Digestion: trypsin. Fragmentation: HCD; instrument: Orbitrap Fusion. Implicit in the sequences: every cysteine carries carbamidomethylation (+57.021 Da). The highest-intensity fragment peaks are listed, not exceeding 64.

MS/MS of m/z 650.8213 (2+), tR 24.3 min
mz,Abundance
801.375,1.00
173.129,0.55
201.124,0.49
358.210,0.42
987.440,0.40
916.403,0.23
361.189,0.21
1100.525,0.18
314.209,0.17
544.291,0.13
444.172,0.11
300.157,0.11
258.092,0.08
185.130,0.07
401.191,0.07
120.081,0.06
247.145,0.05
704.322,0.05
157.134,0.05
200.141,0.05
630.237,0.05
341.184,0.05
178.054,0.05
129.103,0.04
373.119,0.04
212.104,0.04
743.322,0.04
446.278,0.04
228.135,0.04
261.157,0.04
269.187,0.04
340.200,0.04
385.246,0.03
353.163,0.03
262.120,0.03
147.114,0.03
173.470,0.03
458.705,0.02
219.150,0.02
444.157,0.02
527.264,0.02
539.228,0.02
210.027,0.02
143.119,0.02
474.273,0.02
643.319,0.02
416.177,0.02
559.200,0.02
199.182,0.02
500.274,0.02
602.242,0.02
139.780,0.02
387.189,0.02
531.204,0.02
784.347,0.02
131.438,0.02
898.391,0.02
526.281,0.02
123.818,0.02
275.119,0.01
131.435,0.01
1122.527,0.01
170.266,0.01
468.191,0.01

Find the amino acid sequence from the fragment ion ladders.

The precursor at m/z 650.8213 with charge 2+ has a neutral mass of 1299.628 Da.

y ladder as read from the C-terminus, with water plus a proton (19.018) as the base:
y1 147.114: +128.096 = K
y2 261.157: +114.043 = N
y3 358.210: +97.053 = P
y4 544.291: +186.081 = W
y5 704.322: +160.031 = C(+57.02)
y6 801.375: +97.053 = P
y7 916.403: +115.028 = D
y8 987.440: +71.037 = A
y9 1100.525: +113.085 = L/I
From the end of the y ladder to the whole peptide (MH+): 200.11 = a gap, perhaps L/I + S, or T + V

The b series is read from the N-terminus and starts from a proton (1.007):
b2 201.124: +200.117 = a gap, perhaps L/I + S, or T + V
b3 314.209: +113.085 = L/I
b4 385.246: +71.037 = A
b5 500.274: +115.028 = D

Together the steps give (200.117 Da)LADPCWPNK, with each open stretch written as its mass. L is written for L/I.

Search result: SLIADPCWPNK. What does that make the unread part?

SL weighs 200.116, for the gap of 200.117.
Its calculated mass is 1299.628 Da, and the precursor gives 1299.628.

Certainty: very strong, 99%
Peak assignments: 129.103: y(1)-H2O; 147.114: y(1); 157.134: IA-CO internal; 173.129: a(2); 185.130: IA internal; 201.124: b(2); 212.104: PN internal; 258.092: PC internal; 261.157: y(2); 300.157: IAD internal; 314.209: b(3); 340.200: y(3)-H2O; 341.184: y(3)-NH3; 358.210: y(3); 373.119: DPC internal; 385.246: b(4); 401.191: y(6)^2+; 444.157: ADPC internal; 444.172: PCW internal; 458.705: y(7)^2+; 500.274: b(5); 526.281: y(4)-H2O; 527.264: y(4)-NH3; 544.291: y(4); 559.200: DPCW internal; 704.322: y(5); 784.347: y(6)-NH3; 801.375: y(6); 898.391: y(7)-H2O; 916.403: y(7); 987.440: y(8); 1100.525: y(9)